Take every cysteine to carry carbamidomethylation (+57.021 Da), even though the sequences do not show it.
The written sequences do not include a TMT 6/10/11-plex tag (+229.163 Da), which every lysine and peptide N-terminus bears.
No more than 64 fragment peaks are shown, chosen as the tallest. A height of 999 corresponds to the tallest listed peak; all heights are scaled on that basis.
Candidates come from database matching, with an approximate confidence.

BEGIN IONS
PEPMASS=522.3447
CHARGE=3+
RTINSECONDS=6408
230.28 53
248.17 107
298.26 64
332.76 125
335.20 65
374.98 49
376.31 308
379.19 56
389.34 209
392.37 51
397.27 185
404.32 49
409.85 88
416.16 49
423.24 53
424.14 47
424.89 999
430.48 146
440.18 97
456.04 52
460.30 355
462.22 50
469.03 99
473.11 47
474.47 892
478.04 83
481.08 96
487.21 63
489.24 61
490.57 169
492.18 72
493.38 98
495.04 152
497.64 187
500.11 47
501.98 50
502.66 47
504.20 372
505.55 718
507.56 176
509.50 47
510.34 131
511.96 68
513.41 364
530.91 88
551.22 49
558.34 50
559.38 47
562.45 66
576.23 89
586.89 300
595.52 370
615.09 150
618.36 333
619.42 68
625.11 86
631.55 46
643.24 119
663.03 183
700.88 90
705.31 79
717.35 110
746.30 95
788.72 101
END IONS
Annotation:
* 376.31 = y1
* 505.55 = y2
* 618.36 = y3
* 717.35 = y4
* 788.72 = y5
* 332.76 = b4(2+)
* 389.34 = b5(2+)
* 424.89 = b6(2+)
* 474.47 = b7(2+)
* 530.91 = b8(2+)
* 595.52 = b9(2+)
* 619.42 = y3 M+1
Best match: ALHLLAVLEK - very strong, 99%
Calculated monoisotopic mass: 1564.0118 Da | Precursor mass error: +0.3 ppm | Intensity explained: 44% | Backbone bonds with an ion: 6 of 9 | Protein's organism: Homo sapiens | Order taken from the database: A1-L4

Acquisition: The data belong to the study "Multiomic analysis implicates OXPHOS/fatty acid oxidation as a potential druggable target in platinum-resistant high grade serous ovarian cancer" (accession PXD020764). Sample source (organism): Homo sapiens. The peptides come from proteins digested with trypsin. Which instrument and fragmentation? Orbitrap Fusion and CID. Fragments were measured at unit resolution, so match them within 0.5 m/z.